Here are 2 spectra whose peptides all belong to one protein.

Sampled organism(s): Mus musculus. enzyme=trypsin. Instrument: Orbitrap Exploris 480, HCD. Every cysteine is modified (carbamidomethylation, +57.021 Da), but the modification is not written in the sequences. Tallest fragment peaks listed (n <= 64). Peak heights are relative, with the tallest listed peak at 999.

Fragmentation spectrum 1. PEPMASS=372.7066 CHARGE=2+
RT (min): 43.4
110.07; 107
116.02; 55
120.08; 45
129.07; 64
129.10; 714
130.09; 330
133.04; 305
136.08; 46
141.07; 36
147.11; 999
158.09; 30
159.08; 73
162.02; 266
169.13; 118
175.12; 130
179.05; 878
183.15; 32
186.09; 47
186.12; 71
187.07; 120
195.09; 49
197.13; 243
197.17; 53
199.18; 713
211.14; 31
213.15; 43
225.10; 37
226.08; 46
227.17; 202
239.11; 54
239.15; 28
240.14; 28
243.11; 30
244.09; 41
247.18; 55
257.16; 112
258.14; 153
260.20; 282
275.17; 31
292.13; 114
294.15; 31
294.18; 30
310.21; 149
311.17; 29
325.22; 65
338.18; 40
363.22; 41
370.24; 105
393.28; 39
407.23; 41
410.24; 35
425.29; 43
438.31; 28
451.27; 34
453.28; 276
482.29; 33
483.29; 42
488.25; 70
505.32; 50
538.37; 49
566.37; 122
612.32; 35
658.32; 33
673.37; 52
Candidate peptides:
1. AGKPVIC | 95%
Peak annotations:
y1	179.05
y2	292.13
y4	488.25
y6	673.37
b2	129.07
b3	257.16
b5	453.28
b6	566.37
b3-18	239.15
b3-17	240.14
b6-17^2	275.17
a5	425.29
a6	538.37
int. PVI	310.21
int. KPV	325.22
int. KPVI	438.31
Imm-C(cam)	133.04

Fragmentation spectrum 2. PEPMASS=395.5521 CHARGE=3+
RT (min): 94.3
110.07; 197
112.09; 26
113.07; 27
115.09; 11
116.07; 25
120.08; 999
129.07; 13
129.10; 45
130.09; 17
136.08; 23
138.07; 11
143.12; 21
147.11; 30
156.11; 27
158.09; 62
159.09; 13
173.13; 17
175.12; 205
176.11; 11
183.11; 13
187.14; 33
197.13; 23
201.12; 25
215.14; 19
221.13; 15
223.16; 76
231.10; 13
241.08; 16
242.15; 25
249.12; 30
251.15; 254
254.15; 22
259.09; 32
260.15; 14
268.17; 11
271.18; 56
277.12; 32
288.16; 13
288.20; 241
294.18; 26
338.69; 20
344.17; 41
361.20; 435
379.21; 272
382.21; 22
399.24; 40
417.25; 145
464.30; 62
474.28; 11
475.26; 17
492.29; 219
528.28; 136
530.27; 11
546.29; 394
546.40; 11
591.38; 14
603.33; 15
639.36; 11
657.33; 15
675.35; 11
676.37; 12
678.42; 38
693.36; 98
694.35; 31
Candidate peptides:
1. HLQLFEELR | 99%
Peak annotations:
y1	175.12
y2	288.20
y3	417.25
y4	546.29
y5	693.36
b2	251.15
b3	379.21
b4	492.29
b5	639.36
y1-17	158.09
y2-17	271.18
y3-18	399.24
y4-18	528.28
y5-18	675.35
b3-18	361.20
b4-18	474.28
b4-17	475.26
a2	223.16
a4	464.30
int. EE-28	231.10
int. EE-18	241.08
int. LQ	242.15
int. FE-28	249.12
int. EE	259.09
int. FE	277.12
Imm-H	110.07
Imm-R-17	112.09
Imm-F	120.08

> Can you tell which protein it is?
Pyruvate kinase PKM (Pkm, P52480).

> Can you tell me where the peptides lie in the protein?
AGKPVIC (320-326), HLQLFEELR (391-399).

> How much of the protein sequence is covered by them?
They cover 3% of the protein, 16 of its 531 residues.